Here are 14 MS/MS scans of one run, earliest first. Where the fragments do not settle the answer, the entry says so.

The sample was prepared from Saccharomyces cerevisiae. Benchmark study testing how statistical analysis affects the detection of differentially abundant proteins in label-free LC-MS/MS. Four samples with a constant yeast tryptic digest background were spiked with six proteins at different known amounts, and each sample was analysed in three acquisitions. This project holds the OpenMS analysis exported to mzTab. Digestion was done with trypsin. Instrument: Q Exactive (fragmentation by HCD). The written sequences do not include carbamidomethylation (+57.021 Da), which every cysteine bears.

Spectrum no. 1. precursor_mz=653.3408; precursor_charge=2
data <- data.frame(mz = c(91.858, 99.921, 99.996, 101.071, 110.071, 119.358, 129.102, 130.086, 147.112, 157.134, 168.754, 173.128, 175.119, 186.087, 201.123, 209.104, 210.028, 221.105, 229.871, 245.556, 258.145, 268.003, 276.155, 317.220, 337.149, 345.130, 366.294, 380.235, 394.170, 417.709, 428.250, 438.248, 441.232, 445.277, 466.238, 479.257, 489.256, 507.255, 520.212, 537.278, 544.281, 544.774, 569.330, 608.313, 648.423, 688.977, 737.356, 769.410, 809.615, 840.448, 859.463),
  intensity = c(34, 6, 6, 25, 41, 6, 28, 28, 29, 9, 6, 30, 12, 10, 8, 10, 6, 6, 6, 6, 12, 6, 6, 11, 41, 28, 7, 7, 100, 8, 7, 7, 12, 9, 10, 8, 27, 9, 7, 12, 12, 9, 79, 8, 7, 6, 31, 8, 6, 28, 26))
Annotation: 147.112 [y1 +K]; 276.155 [y2 +E]; 569.330 [y5 +PPV]; 769.410 [y7 +AE]; 840.448 [y8 +A]; 489.256 [y9 2+ +H]; 201.123 [b2 +SL]; 466.238 [b4 +QH]; 537.278 [b5 +A]; 608.313 [b6 +A]; 737.356 [b7 +E]; 417.709 [b8 2+ +P]; 129.102 [y1-H2O]; 130.086 [y1-NH3]; 258.145 [y2-H2O]; 544.281 [y10-H2O 2+]; 544.774 [y10-NH3 2+]; 507.255 [b10-NH3 2+]; 173.128 [a2]; 438.248 [a4]; 209.104 [int HA]; 101.071 [immonium Q]; 110.071 [immonium H]
Putative peptide: SLQHAAEPPVEK
Assignment confidence: almost certain, 99%
Lower-ranked matches: none found

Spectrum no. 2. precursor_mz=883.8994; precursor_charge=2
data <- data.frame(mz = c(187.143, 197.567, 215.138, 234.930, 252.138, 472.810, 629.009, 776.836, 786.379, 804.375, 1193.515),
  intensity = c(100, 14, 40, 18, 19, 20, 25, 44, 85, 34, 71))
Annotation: 804.375 [y6]; 1193.515 [y9 +EME]; 215.138 [b2 +TL]; 786.379 [y6-H2O]; 187.143 [a2]
Putative peptide: TLTEQEMEERENEK selected as M+1
Assignment confidence: about even, 60%
Lower-ranked matches: something else [about even, 40%]

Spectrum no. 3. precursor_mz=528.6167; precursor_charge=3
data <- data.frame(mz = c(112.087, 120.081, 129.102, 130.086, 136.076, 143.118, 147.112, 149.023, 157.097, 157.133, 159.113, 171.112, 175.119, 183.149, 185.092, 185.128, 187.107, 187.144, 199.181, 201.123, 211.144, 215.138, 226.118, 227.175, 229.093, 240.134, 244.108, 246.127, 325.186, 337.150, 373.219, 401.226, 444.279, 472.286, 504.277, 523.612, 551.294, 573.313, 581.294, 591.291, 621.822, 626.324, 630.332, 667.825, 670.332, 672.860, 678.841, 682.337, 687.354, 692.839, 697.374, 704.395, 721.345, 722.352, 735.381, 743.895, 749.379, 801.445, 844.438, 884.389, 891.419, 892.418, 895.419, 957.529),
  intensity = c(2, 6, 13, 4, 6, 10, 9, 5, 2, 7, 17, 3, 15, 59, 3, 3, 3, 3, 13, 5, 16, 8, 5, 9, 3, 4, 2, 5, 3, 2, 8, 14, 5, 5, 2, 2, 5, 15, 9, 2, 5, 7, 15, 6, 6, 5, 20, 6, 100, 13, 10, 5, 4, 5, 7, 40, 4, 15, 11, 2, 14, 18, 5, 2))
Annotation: 175.119 [y1 +R]; 373.219 [y3 +PT]; 573.313 [y10 2+]; 630.332 [y11 2+ +N]; 687.354 [y12 2+ +N]; 743.895 [y13 2+ +I]; 211.144 [b2 +PI]; 325.186 [b3 +N]; 697.374 [y6-NH3]; 844.438 [y7-NH3]; 957.529 [y8-NH3]; 621.822 [y11-NH3 2+]; 678.841 [y12-NH3 2+]; 735.381 [y13-NH3 2+]; 183.149 [a2]; 229.093 [int NN]; 112.087 [immonium R-NH3]; 120.081 [immonium F]
Putative peptide: PINNGNLFANRPTR
Assignment confidence: highly likely, 90%
Lower-ranked matches: none found

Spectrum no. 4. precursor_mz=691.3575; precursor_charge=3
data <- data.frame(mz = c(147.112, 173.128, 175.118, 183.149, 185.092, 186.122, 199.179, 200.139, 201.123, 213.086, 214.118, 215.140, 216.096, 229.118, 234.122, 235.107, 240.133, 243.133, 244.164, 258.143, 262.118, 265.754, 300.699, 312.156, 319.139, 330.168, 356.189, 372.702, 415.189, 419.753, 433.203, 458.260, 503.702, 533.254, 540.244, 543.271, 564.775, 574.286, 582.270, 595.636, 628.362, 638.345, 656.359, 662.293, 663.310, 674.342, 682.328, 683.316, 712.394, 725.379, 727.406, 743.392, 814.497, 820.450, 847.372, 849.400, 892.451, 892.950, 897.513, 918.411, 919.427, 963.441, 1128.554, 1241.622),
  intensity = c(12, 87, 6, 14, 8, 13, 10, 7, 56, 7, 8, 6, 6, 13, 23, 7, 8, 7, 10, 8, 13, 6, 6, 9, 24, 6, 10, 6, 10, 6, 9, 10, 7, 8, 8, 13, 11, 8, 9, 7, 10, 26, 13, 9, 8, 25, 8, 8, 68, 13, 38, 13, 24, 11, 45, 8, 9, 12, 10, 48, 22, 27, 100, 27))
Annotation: 147.112 [y1 +K]; 533.254 [y4 +QEE]; 662.293 [y5 +E]; 847.372 [y7 +GQ]; 918.411 [y8 +A]; 1128.554 [y10 +PI]; 564.775 [y10 2+]; 1241.622 [y11 +I]; 892.451 [y16 2+]; 201.123 [b2 +SL]; 258.143 [y2-H2O]; 415.189 [y7-H2O 2+]; 173.128 [a2]; 458.260 [int SEKI]; 543.271 [int PTSEK]; 656.359 [int PTSEKI]; 892.950 [y16 2+ M+1]
Putative peptide: SLSPTSEKIPIAGQEQEEK selected as M+1
Assignment confidence: almost certain, 99%
Lower-ranked matches: none found

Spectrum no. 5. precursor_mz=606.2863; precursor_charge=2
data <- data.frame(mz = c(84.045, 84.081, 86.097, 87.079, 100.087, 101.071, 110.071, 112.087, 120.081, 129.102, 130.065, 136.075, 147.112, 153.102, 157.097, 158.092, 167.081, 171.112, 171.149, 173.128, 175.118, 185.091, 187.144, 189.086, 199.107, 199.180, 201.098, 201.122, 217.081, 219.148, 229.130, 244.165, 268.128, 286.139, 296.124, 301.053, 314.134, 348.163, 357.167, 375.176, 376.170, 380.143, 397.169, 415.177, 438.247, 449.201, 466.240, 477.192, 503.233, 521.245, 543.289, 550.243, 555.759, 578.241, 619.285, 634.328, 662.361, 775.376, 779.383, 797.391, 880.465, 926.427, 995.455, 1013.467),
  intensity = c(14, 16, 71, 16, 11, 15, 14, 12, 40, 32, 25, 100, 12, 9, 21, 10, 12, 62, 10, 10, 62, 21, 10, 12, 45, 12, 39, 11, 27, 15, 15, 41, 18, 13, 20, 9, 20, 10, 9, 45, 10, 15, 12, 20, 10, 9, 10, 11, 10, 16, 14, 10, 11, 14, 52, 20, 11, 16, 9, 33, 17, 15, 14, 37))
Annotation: 175.118 [y1 +R]; 521.245 [y3 +QW[+31.9898]]; 634.328 [y4 +I]; 797.391 [y5 +Y]; 926.427 [y6 +E]; 1013.467 [y7 +S]; 555.759 [y8 2+ +P]; 199.107 [b2 +TP]; 286.139 [b3 +S]; 415.177 [b4 +E]; 578.241 [b5 +Y]; 158.092 [y1-NH3]; 375.176 [y2-H2O]; 503.233 [y3-H2O]; 995.455 [y7-H2O]; 268.128 [b3-H2O]; 397.169 [b4-H2O]; 171.112 [a2]; 157.097 [int PS-CO]; 167.081 [int PS-H2O]; 185.091 [int PS]; 189.086 [int SE-CO]; 217.081 [int SE]; 296.124 [int PSE-H2O]; 314.134 [int PSE]; 380.143 [int SEY]; 84.045 [immonium E-H2O]; 86.097 [immonium L/I]; 101.071 [immonium Q]; 112.087 [immonium R-NH3]; 136.075 [immonium Y]
Putative peptide: TPSEYIQW[+31.9898]R
Assignment confidence: highly likely, 90%
Lower-ranked matches: none found

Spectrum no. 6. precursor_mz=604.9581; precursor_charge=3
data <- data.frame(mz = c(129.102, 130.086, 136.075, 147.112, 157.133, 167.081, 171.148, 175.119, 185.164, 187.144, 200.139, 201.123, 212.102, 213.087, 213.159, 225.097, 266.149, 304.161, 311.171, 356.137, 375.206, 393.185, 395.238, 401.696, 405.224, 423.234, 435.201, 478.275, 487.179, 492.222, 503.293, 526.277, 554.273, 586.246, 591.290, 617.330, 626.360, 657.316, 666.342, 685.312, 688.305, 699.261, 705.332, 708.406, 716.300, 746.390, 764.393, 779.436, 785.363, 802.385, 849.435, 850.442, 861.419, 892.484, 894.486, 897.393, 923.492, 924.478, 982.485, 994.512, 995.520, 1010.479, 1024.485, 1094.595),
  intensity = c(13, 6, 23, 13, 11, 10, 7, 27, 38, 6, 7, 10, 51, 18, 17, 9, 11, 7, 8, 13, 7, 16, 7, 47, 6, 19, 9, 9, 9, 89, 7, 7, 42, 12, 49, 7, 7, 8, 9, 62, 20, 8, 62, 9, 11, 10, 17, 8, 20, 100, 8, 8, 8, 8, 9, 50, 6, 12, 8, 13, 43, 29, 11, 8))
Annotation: 175.119 [y1 +R]; 304.161 [y2 +E]; 435.201 [y3 +M]; 492.222 [y4 +G]; 591.290 [y5 +V]; 705.332 [y6 +N]; 802.385 [y7 +P]; 401.696 [y7 2+]; 423.234 [b4]; 554.273 [b5 +M]; 685.312 [b6 +M]; 897.393 [b8 +PD]; 1010.479 [b9 +L]; 688.305 [y6-NH3]; 785.363 [y7-NH3]; 393.185 [y7-NH3 2+]; 405.224 [b4-H2O]; 171.148 [a2]; 395.238 [a4]; 526.277 [a5]; 657.316 [a6]; 982.485 [a9]; 212.102 [int PN]; 213.087 [int PD]; 225.097 [int SH]; 311.171 [int PNV]; 356.137 [int SHM]; 487.179 [int SHMM]
Putative peptide: VVSHMMPDLPNVGMER selected as M+1
Assignment confidence: almost certain, 99%
Lower-ranked matches: none found

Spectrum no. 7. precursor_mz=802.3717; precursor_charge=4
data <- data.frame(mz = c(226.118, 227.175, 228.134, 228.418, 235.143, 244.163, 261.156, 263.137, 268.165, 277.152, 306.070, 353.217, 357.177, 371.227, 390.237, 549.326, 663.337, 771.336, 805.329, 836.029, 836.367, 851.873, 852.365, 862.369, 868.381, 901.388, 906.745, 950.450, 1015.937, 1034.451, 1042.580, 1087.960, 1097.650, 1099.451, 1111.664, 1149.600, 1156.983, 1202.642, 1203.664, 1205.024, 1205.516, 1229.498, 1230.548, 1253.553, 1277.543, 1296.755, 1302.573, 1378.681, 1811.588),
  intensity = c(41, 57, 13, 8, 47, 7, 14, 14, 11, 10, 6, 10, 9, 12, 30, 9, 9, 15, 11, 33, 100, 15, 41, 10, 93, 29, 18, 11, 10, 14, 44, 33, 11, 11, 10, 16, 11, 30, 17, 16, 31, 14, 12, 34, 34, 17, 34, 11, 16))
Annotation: 261.156 [y2 +NK]; 851.873 [y13 2+]; 1087.960 [y17 2+]; 771.336 [y18 3+ +H]; 1205.024 [y19 2+ +P]; 1253.553 [y20 2+ +P]; 836.029 [y20 3+]; 868.381 [y21 3+ +P]; 227.175 [b2 +LL]; 390.237 [b3 +Y]; 836.367 [y20 3+ M+1]; 1205.516 [y19 2+ M+1]
Putative peptide: LLYVNPPPHLEDDTPYTREECEEFNK selected as M+1
Assignment confidence: more likely than not, 65%
Lower-ranked matches: LLYVN[+0.9840]PPPHLEDDTPYTREECEEFNK [less likely, 20%]

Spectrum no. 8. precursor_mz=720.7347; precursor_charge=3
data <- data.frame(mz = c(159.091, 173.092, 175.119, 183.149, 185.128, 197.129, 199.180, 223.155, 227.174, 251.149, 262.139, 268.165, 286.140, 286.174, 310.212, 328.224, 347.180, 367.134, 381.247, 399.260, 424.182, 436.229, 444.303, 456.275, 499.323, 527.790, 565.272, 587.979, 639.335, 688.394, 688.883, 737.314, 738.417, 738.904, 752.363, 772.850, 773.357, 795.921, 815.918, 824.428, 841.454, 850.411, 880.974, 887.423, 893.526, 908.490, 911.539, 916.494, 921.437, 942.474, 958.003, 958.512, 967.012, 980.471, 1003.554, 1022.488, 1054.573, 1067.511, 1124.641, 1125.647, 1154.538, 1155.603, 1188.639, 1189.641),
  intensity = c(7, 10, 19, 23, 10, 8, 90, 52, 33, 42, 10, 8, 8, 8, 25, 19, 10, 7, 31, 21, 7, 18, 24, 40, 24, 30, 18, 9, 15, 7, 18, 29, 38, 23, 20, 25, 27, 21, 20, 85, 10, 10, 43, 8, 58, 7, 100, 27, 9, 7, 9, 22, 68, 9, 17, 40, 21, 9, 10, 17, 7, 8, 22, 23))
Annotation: 175.119 [y1 +R]; 444.303 [y3 +RL]; 911.539 [y8]; 456.275 [y8 2+]; 639.335 [y11 2+ +NHD]; 688.883 [y12 2+ +V]; 738.417 [y13 2+ +V]; 795.921 [y14 2+ +D]; 824.428 [y15 2+ +G]; 880.974 [y16 2+ +I]; 916.494 [y17 2+ +A]; 967.012 [y18 2+ +T]; 227.174 [b2 +LI]; 328.224 [b3 +T]; 399.260 [b4 +A]; 893.526 [y8-H2O]; 815.918 [y15-NH3 2+]; 958.003 [y18-H2O 2+]; 958.512 [y18-NH3 2+]; 310.212 [b3-H2O]; 381.247 [b4-H2O]; 199.180 [a2]; 173.092 [int TA]; 185.128 [int AI]; 197.129 [int PV]; 268.165 [int ITA-H2O]; 286.140 [int IGD]; 286.174 [int ITA]; 367.134 [int NHD]
Putative peptide: LITAIGDVVNHDPVVGDRLR selected as M+1
Assignment confidence: almost certain, 99%
Lower-ranked matches: none found

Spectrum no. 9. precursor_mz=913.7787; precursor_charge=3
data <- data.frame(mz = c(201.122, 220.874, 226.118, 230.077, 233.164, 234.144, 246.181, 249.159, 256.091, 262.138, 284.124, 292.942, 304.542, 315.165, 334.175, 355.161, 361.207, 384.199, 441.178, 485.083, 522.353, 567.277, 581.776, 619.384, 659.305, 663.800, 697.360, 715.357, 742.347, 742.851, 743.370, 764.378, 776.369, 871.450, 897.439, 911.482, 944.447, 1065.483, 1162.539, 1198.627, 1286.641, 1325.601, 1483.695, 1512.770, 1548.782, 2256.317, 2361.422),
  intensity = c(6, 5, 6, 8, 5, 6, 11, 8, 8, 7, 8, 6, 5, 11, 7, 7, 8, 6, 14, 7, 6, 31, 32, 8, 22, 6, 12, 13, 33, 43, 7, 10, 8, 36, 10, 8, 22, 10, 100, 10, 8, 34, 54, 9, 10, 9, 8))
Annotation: 262.138 [y2 +DK]; 361.207 [y3 +V]; 1065.483 [y9]; 1162.539 [y10 +P]; 581.776 [y10 2+]; 1325.601 [y11 +Y]; 715.357 [b7]; 284.124 [int PGE]
Putative peptide: LESGSIQPGESLTIYPSEQSCIVDK selected as M+2
Assignment confidence: highly likely, 90%
Lower-ranked matches: none found

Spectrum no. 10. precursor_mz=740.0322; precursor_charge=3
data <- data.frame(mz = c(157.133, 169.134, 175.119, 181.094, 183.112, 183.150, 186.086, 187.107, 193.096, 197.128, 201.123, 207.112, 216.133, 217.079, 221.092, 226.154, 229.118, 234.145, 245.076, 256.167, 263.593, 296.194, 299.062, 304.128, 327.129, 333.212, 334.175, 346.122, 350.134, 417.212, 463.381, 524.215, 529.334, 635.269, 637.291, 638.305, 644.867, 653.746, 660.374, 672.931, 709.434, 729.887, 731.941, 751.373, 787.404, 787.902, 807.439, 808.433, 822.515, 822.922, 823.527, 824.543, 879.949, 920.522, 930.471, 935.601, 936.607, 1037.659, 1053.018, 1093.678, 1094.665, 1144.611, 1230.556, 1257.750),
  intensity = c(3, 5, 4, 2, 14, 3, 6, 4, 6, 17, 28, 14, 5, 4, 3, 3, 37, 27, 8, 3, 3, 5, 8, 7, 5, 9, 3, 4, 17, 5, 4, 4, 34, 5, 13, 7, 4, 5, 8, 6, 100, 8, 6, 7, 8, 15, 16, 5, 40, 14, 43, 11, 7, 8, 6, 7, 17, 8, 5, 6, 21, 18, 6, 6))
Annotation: 234.145 [y2 +SK]; 333.212 [y3 +V]; 529.334 [y5 +PV]; 660.374 [y6 +M]; 807.439 [y7 +F]; 920.522 [y8 +I]; 1144.611 [y10 +SH]; 729.887 [y13 2+ +SNI]; 787.404 [y14 2+ +D]; 822.922 [y15 2+ +A]; 879.949 [y16 2+ +N]; 930.471 [y17 2+ +T]; 229.118 [b2 +LD]; 216.133 [y2-H2O]; 256.167 [y5-H2O 2+]; 201.123 [a2]; 296.194 [int PVV]; 346.122 [int DET]; 787.902 [y14 2+ M+1]
Putative peptide: LDETNADSNISHIFMPVVSK selected as M+1
Assignment confidence: almost certain, 99%
Lower-ranked matches: none found

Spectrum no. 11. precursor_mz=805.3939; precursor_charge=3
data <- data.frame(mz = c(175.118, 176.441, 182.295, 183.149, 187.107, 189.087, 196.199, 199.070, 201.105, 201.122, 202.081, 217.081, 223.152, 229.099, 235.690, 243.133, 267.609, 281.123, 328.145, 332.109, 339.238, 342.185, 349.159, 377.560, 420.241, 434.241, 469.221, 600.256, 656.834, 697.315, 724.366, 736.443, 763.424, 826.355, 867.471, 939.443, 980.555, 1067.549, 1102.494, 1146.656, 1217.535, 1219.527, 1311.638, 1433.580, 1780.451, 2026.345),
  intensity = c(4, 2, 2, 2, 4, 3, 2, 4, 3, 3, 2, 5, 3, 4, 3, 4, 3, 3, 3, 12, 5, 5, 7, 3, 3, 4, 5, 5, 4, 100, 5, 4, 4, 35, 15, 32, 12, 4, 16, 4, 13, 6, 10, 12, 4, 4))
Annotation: 175.118 [y1 +R]; 469.221 [y3 +MY]; 600.256 [y4 +M]; 697.315 [y5 +P]; 349.159 [y5 2+]; 826.355 [y6 +E]; 939.443 [y7 +L]; 1102.494 [y8 +Y]; 1217.535 [y9 +D]; 1433.580 [y11 +SE]; 229.099 [b2 +MP]; 342.185 [b3 +L]; 867.471 [b8]; 434.241 [b8 2+]; 980.555 [b9 +I]; 1311.638 [b12 +SED]; 201.105 [a2]; 187.107 [int SV]; 189.087 [int SE-CO]; 199.070 [int SE-H2O]; 201.122 [int IS]; 202.081 [int NS]; 217.081 [int SE]; 243.133 [int LE]; 332.109 [int SED]; 339.238 [int PLK]
Putative peptide: MPLKPNSVISEDYLEPMMYR selected as M+1
Assignment confidence: almost certain, 99%
Lower-ranked matches: none found

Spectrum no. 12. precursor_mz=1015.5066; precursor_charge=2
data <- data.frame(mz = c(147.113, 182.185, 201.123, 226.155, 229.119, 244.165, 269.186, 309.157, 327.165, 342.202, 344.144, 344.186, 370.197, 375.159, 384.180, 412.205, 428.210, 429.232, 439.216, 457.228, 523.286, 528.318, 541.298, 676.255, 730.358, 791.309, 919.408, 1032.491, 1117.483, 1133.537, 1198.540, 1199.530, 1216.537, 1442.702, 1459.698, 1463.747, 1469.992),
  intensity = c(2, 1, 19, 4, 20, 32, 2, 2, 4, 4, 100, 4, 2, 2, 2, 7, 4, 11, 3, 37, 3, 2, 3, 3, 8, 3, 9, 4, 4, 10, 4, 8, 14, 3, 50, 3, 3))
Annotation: 147.113 [y1 +K]; 244.165 [y2 +P]; 528.318 [y6]; 919.408 [y9 +CCA]; 1032.491 [y10 +L]; 1133.537 [y11 +T]; 1459.698 [y14 +PTQ]; 730.358 [y14 2+]; 229.119 [b2 +DL]; 344.144 [b3 +D]; 457.228 [b4 +L]; 226.155 [y2-H2O]; 439.216 [b4-H2O]; 201.123 [a2]; 429.232 [a4]; 309.157 [int PTQ-H2O]; 327.165 [int PTQ]; 342.202 [int LDL]; 428.210 [int PTQT]; 541.298 [int PTQTL]
Putative peptide: DLDLLPTQTLCCAGGAVPK selected as M+1
Assignment confidence: almost certain, 99%
Lower-ranked matches: none found

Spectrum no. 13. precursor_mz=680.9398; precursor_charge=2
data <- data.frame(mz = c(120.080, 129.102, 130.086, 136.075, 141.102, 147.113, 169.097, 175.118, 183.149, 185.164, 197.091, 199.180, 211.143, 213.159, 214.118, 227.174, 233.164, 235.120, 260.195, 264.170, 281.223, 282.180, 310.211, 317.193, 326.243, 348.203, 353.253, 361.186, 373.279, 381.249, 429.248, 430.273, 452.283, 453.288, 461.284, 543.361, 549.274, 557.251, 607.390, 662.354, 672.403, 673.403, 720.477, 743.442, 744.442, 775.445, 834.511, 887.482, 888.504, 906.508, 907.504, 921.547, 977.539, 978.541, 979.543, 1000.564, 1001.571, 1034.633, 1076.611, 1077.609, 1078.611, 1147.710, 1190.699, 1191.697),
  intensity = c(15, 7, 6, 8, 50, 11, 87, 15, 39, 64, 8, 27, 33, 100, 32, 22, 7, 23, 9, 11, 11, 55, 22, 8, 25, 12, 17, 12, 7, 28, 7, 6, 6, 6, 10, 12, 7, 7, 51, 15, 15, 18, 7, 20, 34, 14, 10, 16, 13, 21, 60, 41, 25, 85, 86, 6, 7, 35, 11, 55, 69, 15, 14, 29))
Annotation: 147.113 [y1 +K]; 260.195 [y2 +L]; 373.279 [y3 +I]; 607.390 [y5 +PH]; 720.477 [y6 +L]; 834.511 [y7 +N]; 921.547 [y8 +S]; 1034.633 [y9 +L]; 1147.710 [y10 +I]; 213.159 [b2 +VL]; 326.243 [b3 +I]; 129.102 [y1-H2O]; 130.086 [y1-NH3]; 185.164 [a2]; 348.203 [int LPH]; 461.284 [int LPHI]
Putative peptide: VLILSNLPHILK selected as M+1
Assignment confidence: almost certain, 99%
Lower-ranked matches: none found

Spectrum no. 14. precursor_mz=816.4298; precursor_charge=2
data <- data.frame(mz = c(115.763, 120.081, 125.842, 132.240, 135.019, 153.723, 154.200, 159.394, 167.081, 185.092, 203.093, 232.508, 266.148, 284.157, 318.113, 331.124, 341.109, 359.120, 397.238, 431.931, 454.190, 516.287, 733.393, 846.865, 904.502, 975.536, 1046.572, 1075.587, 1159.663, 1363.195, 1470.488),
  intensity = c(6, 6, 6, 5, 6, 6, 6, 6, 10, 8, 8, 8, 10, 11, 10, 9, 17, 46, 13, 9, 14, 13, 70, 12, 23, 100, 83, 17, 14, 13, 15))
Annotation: 516.287 [y4]; 904.502 [y7 +QFL]; 975.536 [y8 +A]; 1046.572 [y9 +A]; 1159.663 [y10 +L]; 359.120 [b3 +EDN]; 341.109 [b3-H2O]; 454.190 [b4-H2O]; 331.124 [a3]; 120.081 [immonium F]
Putative peptide: EDNLLAAQFLNNLR selected as M+1
Assignment confidence: highly likely, 90%
Lower-ranked matches: none found